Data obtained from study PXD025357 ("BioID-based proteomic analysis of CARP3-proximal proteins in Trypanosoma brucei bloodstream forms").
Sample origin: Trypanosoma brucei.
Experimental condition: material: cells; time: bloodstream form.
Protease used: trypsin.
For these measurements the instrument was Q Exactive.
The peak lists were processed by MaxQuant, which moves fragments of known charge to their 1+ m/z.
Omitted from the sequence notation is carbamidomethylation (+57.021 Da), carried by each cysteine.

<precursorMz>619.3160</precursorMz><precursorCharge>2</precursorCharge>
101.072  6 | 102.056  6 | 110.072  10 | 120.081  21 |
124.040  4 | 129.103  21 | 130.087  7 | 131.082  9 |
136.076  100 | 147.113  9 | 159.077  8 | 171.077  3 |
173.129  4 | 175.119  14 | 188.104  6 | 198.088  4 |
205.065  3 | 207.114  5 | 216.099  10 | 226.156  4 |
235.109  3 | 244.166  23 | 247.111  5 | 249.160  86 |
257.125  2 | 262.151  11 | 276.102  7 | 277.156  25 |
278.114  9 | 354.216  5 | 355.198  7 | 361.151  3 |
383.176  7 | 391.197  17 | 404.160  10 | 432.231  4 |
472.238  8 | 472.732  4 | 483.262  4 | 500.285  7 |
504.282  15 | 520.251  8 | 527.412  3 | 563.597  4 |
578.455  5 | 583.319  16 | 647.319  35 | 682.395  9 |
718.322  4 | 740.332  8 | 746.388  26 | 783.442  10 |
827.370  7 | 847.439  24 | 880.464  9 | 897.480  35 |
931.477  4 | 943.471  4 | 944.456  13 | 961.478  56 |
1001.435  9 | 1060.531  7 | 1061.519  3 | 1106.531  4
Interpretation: LYNTVM(ox)QQPK (confidence 99%)
Molecular formula: C54H88N14O17S | Mass error: +0.2 ppm | Explained intensity: 76% | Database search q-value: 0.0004 | Neutral mass: 1236.617 Da
Interpreted peaks:
147.11: y1
244.17: y2
500.29: y4
647.32: y5
746.39: y6
847.44: y7
961.48: y8
277.16: b2
391.20: b3
129.10: y1-H2O
130.09: y1-NH3
226.16: y2-H2O
354.22: y3-H2O
355.20: y3-NH3
483.26: y4-NH3
583.32: y5-CH4SO
682.40: y6-CH4SO
783.44: y7-CH4SO
897.48: y8-CH4SO
943.47: y8-H2O
944.46: y8-NH3
472.24: y8-H2O²⁺
472.73: y8-NH3²⁺
1106.53: y9-H2O
249.16: a2
188.10: internal NT-CO
198.09: internal NT-H2O
216.10: internal NT
247.11: internal VM(ox)
257.13: internal QQ
276.10: internal M(ox)Q
278.11: internal YN
404.16: internal M(ox)QQ
101.07: immonium Q
136.08: immonium Y